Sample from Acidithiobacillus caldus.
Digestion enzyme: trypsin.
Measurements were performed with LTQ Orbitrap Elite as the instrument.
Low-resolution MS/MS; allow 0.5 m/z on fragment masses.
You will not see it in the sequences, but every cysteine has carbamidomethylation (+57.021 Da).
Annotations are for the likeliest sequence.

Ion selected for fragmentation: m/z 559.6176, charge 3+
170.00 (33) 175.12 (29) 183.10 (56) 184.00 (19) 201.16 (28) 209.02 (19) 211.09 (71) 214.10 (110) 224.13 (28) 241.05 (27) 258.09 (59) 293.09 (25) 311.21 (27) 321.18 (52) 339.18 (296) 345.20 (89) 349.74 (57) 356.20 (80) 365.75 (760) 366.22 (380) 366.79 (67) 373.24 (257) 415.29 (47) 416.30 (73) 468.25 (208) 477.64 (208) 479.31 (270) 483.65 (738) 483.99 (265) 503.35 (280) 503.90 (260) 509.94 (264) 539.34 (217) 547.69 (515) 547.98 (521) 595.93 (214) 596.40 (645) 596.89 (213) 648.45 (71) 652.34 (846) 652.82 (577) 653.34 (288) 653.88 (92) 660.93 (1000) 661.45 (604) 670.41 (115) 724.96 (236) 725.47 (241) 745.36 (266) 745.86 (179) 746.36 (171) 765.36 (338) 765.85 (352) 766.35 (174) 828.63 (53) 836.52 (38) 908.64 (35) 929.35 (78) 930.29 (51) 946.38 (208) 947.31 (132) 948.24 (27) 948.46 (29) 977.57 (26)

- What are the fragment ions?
  373.24: y3, 828.63: y7, 479.31: y8++, 596.40: y10++, 660.93: y11++, 724.96: y12++, 483.65: y12+++, 652.82: b11++, 765.85: b13++, 258.09: y2-H2O, 356.20: y3-NH3, 211.09: b2-H2O, 339.18: b3-H2O, 468.25: b4-H2O, 539.34: b5-H2O, 416.30: b7-H2O++, 201.16: a2

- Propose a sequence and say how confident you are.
  EVQEAYEVLKDPEK (confidence 99%)

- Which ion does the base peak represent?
  For m/z 660.93, the assignment is y11++: the last 11 residues (EAYEVLKDPEK), charge 2+.

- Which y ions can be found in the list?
  y3, y7, y8, y10, y11 and y12.

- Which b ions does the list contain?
  b11 and b13.

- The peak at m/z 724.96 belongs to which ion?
  m/z 724.96 is assigned as y12++, that is, the last 12 residues (QEAYEVLKDPEK), charge 2+.